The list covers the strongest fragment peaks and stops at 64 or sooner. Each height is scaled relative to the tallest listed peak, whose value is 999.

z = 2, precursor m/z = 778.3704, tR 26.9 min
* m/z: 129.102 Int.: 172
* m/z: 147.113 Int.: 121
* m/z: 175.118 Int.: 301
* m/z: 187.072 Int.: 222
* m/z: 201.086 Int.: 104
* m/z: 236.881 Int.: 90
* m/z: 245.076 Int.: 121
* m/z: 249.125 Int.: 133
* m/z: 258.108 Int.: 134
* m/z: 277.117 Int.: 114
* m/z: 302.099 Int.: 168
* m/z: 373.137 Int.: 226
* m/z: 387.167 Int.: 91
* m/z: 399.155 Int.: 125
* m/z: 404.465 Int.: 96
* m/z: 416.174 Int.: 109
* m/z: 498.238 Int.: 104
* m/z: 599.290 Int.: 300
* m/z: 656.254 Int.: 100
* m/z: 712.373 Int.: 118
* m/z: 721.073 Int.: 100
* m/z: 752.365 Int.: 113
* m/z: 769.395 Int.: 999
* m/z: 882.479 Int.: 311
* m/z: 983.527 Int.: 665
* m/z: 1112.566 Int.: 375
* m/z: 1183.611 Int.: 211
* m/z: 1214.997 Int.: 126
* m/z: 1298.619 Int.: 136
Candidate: AGEDAETLGLTGHER - secure
Elemental formula: C63H102N20O26
Calculated mass: 1554.7274 Da
Error: -0.7 ppm
Share of listed intensity explained: 79%
Backbone bonds with an ion: 10 of 14
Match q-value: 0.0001
Observed mass: 1554.726 Da
Peak identities:
y7 769.395
y9 983.527
y10 1112.566
y8 882.479
y1 175.118
y5 599.290
b4 373.137
int. GE 187.072
y11 1183.611
int. GED 302.099
y12 1298.619
b3 258.108
int. ED 245.076
y6 712.373
y7-NH3 752.365
y4 498.238
int. AE 201.086
b7-H2O 656.254

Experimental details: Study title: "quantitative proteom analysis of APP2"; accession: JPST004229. Organism: Arabidopsis thaliana. The study examines how Rubisco large subunit (RbcL) in Arabidopsis is processed at its N-terminus by chloroplast aminopeptidases (MetAP1C, AMPP2) and the acetyltransferase GNAT7. It asks how disrupting this pathway affects Rubisco assembly, stimulation and stability. This dataset is a quantitative proteome analysis related to AMPP2. For digestion, trypsin was used. Precursors were fragmented using HCD; instrument: Orbitrap Exploris 480.